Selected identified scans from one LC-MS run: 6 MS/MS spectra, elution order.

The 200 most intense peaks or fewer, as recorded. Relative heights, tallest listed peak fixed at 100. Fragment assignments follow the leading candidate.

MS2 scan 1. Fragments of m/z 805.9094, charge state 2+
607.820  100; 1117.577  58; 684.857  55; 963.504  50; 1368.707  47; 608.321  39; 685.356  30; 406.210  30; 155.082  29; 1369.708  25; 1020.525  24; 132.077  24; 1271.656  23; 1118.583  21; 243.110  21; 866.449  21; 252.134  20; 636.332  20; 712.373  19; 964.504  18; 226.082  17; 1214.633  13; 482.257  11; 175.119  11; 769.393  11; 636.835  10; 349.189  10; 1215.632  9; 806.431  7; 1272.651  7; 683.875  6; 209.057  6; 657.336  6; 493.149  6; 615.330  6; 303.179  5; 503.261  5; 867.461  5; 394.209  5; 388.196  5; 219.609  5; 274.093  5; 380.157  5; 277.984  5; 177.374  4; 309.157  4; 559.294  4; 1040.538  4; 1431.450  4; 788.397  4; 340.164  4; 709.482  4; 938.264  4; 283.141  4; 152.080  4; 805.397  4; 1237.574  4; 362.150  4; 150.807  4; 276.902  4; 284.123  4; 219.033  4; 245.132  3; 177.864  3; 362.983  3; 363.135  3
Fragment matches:
y14^2+: 607.82
y13: 1117.58
y16^2+: 684.86
y11: 963.50
y16: 1368.71
y14^2+ isotope: 608.32
y16^2+ isotope: 685.36
int PGPPG: 406.21
int PG: 155.08
y16 isotope: 1369.71
y12: 1020.53
y15: 1271.66
y13 isotope: 1118.58
b2: 243.11
y10: 866.45
int PGP: 252.13
y15^2+: 636.33
y8: 712.37
y11 isotope: 964.50
b2-NH3: 226.08
y14: 1214.63
y11^2+: 482.26
y1: 175.12
y9: 769.39
y15^2+ isotope: 636.84
int PGPP: 349.19
y14 isotope: 1215.63
y15 isotope: 1272.65
y7: 615.33
y3: 303.18
int PGPPGP: 503.26
b4-NH3: 380.16
int GPPG: 309.16
y13^2+: 559.29
b3: 340.16
int QPG: 283.14
Plausible peptides:
* NQPGPPGPPGPPGSAGAR, 0.99
Elemental formula: C69H107N23O22
Mass error: +5.1 ppm
Share of listed intensity explained: 84%
Protein's organism: Mus musculus

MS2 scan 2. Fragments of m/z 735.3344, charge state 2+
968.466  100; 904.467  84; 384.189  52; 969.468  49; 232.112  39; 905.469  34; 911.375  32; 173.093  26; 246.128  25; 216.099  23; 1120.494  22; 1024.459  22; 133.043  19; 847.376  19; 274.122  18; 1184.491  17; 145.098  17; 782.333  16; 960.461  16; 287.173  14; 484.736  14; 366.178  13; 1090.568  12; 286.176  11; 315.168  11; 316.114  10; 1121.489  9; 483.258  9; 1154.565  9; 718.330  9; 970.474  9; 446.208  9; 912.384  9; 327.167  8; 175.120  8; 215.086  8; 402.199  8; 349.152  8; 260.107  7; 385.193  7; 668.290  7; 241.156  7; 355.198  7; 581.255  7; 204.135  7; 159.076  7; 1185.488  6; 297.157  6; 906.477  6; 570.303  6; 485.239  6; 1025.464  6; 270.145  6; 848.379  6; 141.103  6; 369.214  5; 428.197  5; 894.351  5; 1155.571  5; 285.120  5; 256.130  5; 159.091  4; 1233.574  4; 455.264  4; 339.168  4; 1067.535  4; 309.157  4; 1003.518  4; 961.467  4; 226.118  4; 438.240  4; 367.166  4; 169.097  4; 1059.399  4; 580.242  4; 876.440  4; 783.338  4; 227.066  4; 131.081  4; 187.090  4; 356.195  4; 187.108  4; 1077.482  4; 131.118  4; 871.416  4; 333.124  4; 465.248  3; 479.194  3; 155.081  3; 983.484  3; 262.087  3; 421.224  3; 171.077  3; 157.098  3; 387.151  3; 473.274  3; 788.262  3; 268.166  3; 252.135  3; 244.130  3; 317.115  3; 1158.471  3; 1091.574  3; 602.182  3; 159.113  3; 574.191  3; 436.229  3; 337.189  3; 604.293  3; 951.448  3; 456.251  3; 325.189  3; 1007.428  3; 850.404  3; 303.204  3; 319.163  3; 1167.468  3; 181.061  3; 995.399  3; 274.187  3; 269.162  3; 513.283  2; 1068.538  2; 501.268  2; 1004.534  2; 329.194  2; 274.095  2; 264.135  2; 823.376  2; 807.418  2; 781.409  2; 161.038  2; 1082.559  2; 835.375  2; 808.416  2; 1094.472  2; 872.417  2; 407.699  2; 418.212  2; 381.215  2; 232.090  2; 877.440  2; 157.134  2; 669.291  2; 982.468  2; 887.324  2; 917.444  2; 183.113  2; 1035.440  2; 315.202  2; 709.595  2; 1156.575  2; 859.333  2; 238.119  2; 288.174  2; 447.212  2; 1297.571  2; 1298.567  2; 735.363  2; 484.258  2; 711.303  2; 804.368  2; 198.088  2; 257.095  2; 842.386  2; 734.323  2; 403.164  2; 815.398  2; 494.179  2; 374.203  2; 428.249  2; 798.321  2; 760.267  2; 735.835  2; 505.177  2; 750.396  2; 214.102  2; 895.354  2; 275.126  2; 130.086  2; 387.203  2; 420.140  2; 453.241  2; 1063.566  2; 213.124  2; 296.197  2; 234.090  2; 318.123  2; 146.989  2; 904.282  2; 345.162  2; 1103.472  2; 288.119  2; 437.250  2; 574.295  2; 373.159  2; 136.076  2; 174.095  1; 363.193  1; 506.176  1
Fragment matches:
y7: 911.38
b2: 173.09
y9-CH4SO: 1120.49
y8: 1024.46
Imm-C(cam): 133.04
y7-CH4SO: 847.38
y9: 1184.49
a2: 145.10
y6: 782.33
y8-CH4SO: 960.46
b3: 286.18
y9-CH4SO isotope: 1121.49
y6-CH4SO: 718.33
b4: 446.21
y7 isotope: 912.38
y1: 175.12
y5: 668.29
y4: 581.26
y9 isotope: 1185.49
y8 isotope: 1025.46
y7-CH4SO isotope: 848.38
b4-H2O: 428.20
y7-NH3: 894.35
y10-CH4SO: 1233.57
y8-CH4SO isotope: 961.47
y6 isotope: 783.34
b2-H2O: 155.08
y3: 421.22
b3-H2O: 268.17
y5-CH4SO: 604.29
y8-NH3: 1007.43
y9-NH3: 1167.47
y2: 274.19
a4: 418.21
y5 isotope: 669.29
b4 isotope: 447.21
y10: 1297.57
y10 isotope: 1298.57
y7-NH3 isotope: 895.35
b2 isotope: 174.10
Plausible peptides:
* TAIC[+57.0215]IENSC[+57.0215]M[+15.9949]VR, 0.99
Elemental formula: C57H100N18O21S3
Mass error: +4.8 ppm
Share of listed intensity explained: 27%
Protein's organism: Mus musculus

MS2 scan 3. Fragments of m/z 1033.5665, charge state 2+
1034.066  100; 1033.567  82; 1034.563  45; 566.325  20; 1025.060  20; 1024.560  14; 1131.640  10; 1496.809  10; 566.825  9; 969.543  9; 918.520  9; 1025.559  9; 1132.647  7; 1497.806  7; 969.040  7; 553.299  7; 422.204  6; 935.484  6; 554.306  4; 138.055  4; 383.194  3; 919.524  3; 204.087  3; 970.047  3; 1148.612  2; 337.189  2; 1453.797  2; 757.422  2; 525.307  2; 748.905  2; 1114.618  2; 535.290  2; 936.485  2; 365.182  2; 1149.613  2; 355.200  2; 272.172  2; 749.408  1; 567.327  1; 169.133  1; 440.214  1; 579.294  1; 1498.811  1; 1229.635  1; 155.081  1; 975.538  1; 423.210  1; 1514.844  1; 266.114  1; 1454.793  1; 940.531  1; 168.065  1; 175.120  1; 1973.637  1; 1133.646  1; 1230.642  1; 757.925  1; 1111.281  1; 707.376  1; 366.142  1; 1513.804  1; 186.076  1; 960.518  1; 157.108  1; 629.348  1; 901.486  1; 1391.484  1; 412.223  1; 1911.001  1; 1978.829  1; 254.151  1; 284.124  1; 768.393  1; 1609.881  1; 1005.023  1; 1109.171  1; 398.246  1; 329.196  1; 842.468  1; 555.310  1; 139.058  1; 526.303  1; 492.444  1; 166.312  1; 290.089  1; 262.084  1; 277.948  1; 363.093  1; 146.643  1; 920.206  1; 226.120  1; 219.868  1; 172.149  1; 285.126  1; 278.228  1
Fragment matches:
parent^2+ isotope: 1034.07
parent^2+: 1033.57
parent^2+ 2nd isotope: 1034.56
y12^2+: 566.33
parent-NH3^2+: 1025.06
parent-H2O^2+: 1024.56
y12: 1131.64
y16-NH3: 1496.81
y12^2+ isotope: 566.83
y21^2+ isotope: 969.54
y10: 918.52
parent-NH3^2+ isotope: 1025.56
y12 isotope: 1132.65
y16-NH3 isotope: 1497.81
y21^2+: 969.04
b6: 553.30
b5-H2O: 422.20
b10: 935.48
b6 isotope: 554.31
b4: 383.19
y10 isotope: 919.52
y21^2+ 2nd isotope: 970.05
b12: 1148.61
y16^2+: 757.42
a6: 525.31
y16-NH3^2+: 748.91
y12-NH3: 1114.62
b6-H2O: 535.29
b10 isotope: 936.49
b4-H2O: 365.18
b12 isotope: 1149.61
a4: 355.20
y2: 272.17
y16-NH3^2+ isotope: 749.41
y12^2+ 2nd isotope: 567.33
b5: 440.21
y16-NH3 2nd isotope: 1498.81
y13-NH3: 1229.64
int GP: 155.08
b5-H2O isotope: 423.21
b3-H2O: 266.11
y20^2+: 940.53
y1: 175.12
y12 2nd isotope: 1133.65
y13-NH3 isotope: 1230.64
y16^2+ isotope: 757.93
b8: 707.38
y21-NH3^2+: 960.52
y1-H2O: 157.11
y10-NH3: 901.49
a5: 412.22
int GPV: 254.15
b3: 284.12
y17-NH3: 1609.88
y3: 329.20
y18^2+: 842.47
b6 2nd isotope: 555.31
int GPA: 226.12
Plausible peptides:
* EGPVGLPGIDGRPGPIGPAGPR, 0.99
Elemental formula: C91H148N28O27
Mass error: +5.6 ppm
Share of listed intensity explained: 92%
Protein's organism: Mus musculus

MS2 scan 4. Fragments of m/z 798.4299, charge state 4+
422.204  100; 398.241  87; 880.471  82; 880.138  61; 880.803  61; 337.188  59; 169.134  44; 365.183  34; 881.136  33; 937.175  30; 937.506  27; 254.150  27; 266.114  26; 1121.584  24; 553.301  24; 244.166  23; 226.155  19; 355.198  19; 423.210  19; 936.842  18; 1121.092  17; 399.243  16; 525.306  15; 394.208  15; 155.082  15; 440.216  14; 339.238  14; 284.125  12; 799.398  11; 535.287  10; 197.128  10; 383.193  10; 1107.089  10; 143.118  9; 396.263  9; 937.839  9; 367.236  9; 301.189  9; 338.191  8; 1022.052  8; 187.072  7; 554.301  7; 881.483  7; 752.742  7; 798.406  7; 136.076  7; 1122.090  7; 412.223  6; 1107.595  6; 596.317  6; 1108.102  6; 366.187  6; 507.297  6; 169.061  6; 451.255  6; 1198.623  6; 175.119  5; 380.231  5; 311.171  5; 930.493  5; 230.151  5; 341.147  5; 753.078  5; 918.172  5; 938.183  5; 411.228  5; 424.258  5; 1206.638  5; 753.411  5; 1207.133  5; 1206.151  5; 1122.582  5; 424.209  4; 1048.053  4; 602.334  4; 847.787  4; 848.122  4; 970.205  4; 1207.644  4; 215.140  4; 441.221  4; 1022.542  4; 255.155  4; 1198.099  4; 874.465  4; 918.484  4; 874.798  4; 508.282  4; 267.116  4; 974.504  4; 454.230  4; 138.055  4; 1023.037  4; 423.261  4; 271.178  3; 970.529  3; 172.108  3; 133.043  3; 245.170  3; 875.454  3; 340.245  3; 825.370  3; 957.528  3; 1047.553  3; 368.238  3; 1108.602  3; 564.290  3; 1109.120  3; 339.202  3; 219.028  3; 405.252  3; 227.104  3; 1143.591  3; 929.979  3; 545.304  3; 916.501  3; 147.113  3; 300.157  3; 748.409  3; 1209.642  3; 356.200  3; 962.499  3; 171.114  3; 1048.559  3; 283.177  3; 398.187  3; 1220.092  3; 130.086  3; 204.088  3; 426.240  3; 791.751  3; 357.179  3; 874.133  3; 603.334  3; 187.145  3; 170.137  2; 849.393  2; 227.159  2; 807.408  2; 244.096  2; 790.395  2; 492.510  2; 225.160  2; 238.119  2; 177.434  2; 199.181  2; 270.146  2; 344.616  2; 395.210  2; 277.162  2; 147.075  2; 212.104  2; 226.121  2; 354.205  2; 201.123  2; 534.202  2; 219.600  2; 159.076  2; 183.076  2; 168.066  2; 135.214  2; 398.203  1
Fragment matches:
b5-H2O: 422.20
y4: 398.24
y28^3+ isotope: 880.47
y28^3+: 880.14
y28^3+ 2nd isotope: 880.80
int PV-CO: 169.13
b4-H2O: 365.18
y28^3+ 3rd isotope: 881.14
y30^3+ isotope: 937.18
y30^3+ 2nd isotope: 937.51
int GPV: 254.15
b3-H2O: 266.11
b6: 553.30
y2: 244.17
y2-H2O: 226.16
a4: 355.20
b5-H2O isotope: 423.21
y30^3+: 936.84
y4 isotope: 399.24
a6: 525.31
int GP: 155.08
b5: 440.22
b3: 284.13
b6-H2O: 535.29
int PV: 197.13
b4: 383.19
int GL-CO: 143.12
y30^3+ 3rd isotope: 937.84
int PVGL: 367.24
y3: 301.19
y22^2+: 1022.05
b2: 187.07
b6 isotope: 554.30
y24^3+: 752.74
a5: 412.22
int PGIDGR: 596.32
b4-H2O isotope: 366.19
b2-H2O: 169.06
y4-H2O: 380.23
int GPVG: 311.17
y24^3+ isotope: 753.08
y24^3+ 2nd isotope: 753.41
b5-H2O 2nd isotope: 424.21
y6: 602.33
y27^3+: 847.79
y27^3+ isotope: 848.12
b5 isotope: 441.22
int GPV isotope: 255.16
b3-H2O isotope: 267.12
b11-H2O: 974.50
y2 isotope: 245.17
y10: 957.53
int PVGL isotope: 368.24
int IGPA: 339.20
y12: 1143.59
y5: 545.30
y1: 147.11
b16-NH3^2+: 748.41
a4 isotope: 356.20
int GL: 171.11
y3-H2O: 283.18
y1-NH3: 130.09
y6 isotope: 603.33
int PV-CO isotope: 170.14
y2-H2O isotope: 227.16
int GPA: 226.12
a2: 159.08
Plausible peptides:
* EGPVGLPGIDGRPGPIGPAGPRGEAGNIGFPGPK, 0.90
Elemental formula: C142H224N42O42
Mass error: +6.9 ppm
Share of listed intensity explained: 69%
Protein's organism: Mus musculus

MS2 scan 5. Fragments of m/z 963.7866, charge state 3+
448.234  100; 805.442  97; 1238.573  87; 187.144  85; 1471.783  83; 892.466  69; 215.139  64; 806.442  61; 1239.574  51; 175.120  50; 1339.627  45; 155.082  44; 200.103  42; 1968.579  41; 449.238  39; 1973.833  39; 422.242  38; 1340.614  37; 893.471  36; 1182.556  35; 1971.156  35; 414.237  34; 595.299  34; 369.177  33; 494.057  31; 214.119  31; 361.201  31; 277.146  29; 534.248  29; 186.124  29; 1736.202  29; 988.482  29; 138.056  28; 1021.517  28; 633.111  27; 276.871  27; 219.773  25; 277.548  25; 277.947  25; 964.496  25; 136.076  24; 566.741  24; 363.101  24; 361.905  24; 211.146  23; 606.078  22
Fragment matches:
y3: 448.23
y6: 805.44
y10: 1238.57
a2: 187.14
y7: 892.47
b2: 215.14
y6 isotope: 806.44
y10 isotope: 1239.57
y1: 175.12
y11: 1339.63
int AQ: 200.10
y3 isotope: 449.24
y7 isotope: 893.47
b4: 414.24
y4: 595.30
y2: 361.20
b10: 988.48
y8: 1021.52
int PL: 211.15
Plausible peptides:
* TIAQIGDSMALTC[+57.0215]STTGC[+57.0215]ESPLFSWR, 0.90
Elemental formula: C122H193N33O42S3
Mass error: +8.2 ppm
Share of listed intensity explained: 54%

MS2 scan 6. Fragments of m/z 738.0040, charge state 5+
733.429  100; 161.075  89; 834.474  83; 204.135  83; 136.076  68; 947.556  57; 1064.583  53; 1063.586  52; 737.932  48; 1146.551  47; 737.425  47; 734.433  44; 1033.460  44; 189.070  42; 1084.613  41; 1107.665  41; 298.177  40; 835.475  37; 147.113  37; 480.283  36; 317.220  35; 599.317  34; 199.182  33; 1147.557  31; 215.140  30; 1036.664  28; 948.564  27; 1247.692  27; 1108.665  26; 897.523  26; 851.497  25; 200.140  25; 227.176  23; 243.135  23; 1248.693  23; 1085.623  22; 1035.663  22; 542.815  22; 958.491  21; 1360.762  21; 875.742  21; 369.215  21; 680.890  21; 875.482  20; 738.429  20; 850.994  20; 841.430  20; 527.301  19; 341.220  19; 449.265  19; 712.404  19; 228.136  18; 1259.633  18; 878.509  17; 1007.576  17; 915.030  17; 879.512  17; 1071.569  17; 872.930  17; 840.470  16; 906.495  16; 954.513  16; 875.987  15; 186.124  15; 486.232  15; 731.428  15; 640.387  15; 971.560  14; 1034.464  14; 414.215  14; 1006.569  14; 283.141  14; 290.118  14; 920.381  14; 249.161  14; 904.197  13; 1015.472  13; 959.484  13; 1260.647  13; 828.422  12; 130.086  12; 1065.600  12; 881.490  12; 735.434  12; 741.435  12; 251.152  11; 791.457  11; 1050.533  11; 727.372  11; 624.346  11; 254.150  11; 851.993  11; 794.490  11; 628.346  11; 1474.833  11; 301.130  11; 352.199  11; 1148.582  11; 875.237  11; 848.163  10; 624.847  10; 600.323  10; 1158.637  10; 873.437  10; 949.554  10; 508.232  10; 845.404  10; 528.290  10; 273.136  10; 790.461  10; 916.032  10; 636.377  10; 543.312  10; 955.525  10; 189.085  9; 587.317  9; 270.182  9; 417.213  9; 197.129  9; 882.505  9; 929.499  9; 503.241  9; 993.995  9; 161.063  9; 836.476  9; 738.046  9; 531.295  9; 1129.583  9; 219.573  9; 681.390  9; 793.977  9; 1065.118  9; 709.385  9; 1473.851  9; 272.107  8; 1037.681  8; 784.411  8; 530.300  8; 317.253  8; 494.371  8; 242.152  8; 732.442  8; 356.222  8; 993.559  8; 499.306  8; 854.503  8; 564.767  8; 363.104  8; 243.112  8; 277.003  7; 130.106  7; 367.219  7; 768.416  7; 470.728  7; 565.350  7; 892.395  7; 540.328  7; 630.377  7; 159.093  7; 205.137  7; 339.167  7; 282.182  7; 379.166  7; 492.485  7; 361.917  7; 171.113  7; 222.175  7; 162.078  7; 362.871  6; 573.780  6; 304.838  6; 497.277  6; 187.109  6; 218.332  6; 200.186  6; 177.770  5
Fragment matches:
y7: 733.43
a2: 161.08
y8: 834.47
y2: 204.14
Imm-Y: 136.08
y9: 947.56
b10: 1146.55
y7 isotope: 734.43
b9: 1033.46
b2: 189.07
y10: 1084.61
y8 isotope: 835.48
y1: 147.11
y4: 480.28
y3: 317.22
int LL-CO: 199.18
b10 isotope: 1147.56
int LT: 215.14
y9 isotope: 948.56
y11: 1247.69
y15^2+ isotope: 851.50
int NI-CO: 200.14
int LL: 227.18
int EL: 243.14
y11 isotope: 1248.69
y10 isotope: 1085.62
y10^2+: 542.82
y12: 1360.76
int LTPG: 369.22
y12^2+: 680.89
y15^2+: 850.99
int ILYH: 527.30
int NII: 341.22
int NI: 228.14
b11: 1259.63
y16^2+: 915.03
b16^2+: 872.93
y2-H2O: 186.12
y17^2+: 971.56
b9 isotope: 1034.46
int LYH: 414.22
b3: 290.12
b8: 920.38
b11 isotope: 1260.65
b15-H2O^2+: 828.42
y1-NH3: 130.09
y7 2nd isotope: 735.43
int HL: 251.15
b19^2+: 1050.53
y11^2+: 624.35
int PGV: 254.15
y15^2+ 2nd isotope: 851.99
int YH: 301.13
int HLT: 352.20
y11^2+ isotope: 624.85
b16^2+ isotope: 873.44
b9-H2O^2+: 508.23
int YH-CO: 273.14
y6: 636.38
y10^2+ isotope: 543.31
int PGVYIG: 587.32
int PGVY: 417.21
int LT-H2O: 197.13
y8 2nd isotope: 836.48
y12^2+ isotope: 681.39
y14^2+: 793.98
y13: 1473.85
b3-H2O: 272.11
int PGVYI: 530.30
int LQ: 242.15
int ELL: 356.22
b10-H2O^2+: 564.77
int QN: 243.11
y7^2+: 367.22
y2 isotope: 205.14
int IG: 171.11
a2 isotope: 162.08
b10^2+: 573.78
y2-NH3: 187.11
int LL-CO isotope: 200.19
Plausible peptides:
* GMTSEERELLIGDKNALQNIILYHLTPGVYIGK, 0.99
Elemental formula: C165H269N43O50S
Mass error: +7.8 ppm
Share of listed intensity explained: 57%
Protein's organism: Mus musculus

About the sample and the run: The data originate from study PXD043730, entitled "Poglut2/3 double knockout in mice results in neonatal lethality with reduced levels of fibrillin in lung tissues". Material from Mus musculus was analysed. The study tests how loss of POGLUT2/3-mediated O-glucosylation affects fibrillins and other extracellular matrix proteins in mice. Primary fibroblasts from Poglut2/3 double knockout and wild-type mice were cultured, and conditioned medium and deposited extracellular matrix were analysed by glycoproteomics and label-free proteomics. Proteins were cut into peptides with trypsin. Instrument = Q Exactive; fragmentation = HCD.